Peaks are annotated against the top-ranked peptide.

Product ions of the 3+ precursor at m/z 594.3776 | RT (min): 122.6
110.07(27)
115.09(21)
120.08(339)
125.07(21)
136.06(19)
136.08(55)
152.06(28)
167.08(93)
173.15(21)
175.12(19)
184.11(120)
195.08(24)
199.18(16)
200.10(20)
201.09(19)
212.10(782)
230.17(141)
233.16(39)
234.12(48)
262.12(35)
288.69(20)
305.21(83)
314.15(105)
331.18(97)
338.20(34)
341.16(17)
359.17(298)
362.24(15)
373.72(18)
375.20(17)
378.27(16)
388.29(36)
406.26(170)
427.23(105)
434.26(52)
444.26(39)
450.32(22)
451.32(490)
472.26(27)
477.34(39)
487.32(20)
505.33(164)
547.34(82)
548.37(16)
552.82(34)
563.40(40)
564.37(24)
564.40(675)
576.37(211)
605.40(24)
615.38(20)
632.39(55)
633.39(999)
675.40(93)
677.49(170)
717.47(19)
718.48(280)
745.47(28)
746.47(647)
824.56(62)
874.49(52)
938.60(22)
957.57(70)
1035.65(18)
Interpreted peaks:
mz,ion
451.32,y1 +K(tmtpro)
564.40,y2 +L
677.49,y3 +I
824.56,y4 +F
938.60,y5 +N
1035.65,y6 +P
406.26,b1 +(tmtpro)-T
505.33,b2 +V
576.37,b3 +A
633.39,b4 +G
746.47,b5 +I
957.57,b7 +PN
487.32,b2-H2O
615.38,b4-H2O
378.27,a1
477.34,a2
548.37,a3
605.40,a4
718.48,a5
184.11,int(PN-CO)
212.10,int(PN)
234.12,int(NF-CO)
262.12,int(NF)
359.17,int(PNF)
375.20,int(NFI)
472.26,int(IPNF)
120.08,F immonium
305.21,intact tag
Interpretation: (tmtpro)-TVAGIPNFILK(tmtpro) (firm, 99%)
Elemental formula: C72[13C]14H143N15[15N]4O20
Error: +0.1 ppm
Matched intensity: 79%
Taxon: Homo sapiens
Precursor neutral mass: 1780.111 Da
Residues the ladder does not order: none

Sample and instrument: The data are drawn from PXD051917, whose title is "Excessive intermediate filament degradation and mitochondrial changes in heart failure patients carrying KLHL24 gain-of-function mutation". The sample under study is from Homo sapiens. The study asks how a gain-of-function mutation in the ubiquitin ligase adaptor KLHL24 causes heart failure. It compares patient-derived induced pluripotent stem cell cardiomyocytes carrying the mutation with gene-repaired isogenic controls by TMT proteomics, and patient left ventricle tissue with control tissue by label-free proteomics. Proteins were proteolysed with trypsin. Spectra were acquired by HCD fragmentation; the instrument was Orbitrap Exploris 480.